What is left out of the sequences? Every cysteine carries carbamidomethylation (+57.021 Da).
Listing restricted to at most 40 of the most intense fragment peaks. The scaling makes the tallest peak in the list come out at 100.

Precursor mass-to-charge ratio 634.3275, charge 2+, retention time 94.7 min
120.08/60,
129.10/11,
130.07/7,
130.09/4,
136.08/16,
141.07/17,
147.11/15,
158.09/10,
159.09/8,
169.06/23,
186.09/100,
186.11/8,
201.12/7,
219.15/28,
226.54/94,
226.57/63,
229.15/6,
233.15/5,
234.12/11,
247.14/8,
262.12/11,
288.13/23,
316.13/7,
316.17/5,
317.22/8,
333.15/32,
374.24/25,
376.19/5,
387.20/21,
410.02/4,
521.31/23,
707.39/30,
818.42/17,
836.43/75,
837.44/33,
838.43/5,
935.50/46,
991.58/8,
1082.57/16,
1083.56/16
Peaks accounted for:
147.11,y1 +K
317.22,y3 +GL
374.24,y4 +G
521.31,y5 +F
707.39,y6 +W
836.43,y7 +E
935.50,y8 +V
1082.57,y9 +F
186.09,b2 +AN
333.15,b3 +F
129.10,y1-H2O
130.09,y1-NH3
818.42,y7-H2O
169.06,b2-NH3
316.13,b3-NH3
158.09,a2
219.15,FV-CO internal
234.12,NF-CO internal
247.14,FV internal
262.12,NF internal
120.08,Imm-F
159.09,Imm-W
1083.56,y9 13C
Leading candidate: ANFVEWFGGLK
How sure: near certain
Other possibilities: -
Modifications: none
Bonds covered: 8 of 10
Observed mass: 1266.640 Da

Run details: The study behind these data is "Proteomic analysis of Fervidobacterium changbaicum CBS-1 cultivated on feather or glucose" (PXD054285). Sampled organism(s): Fervidobacterium changbaicum. Experimental condition: strain: CBS-1; genome: CP026721. The digestion used trypsin. Acquisition was done on Orbitrap Exploris 480.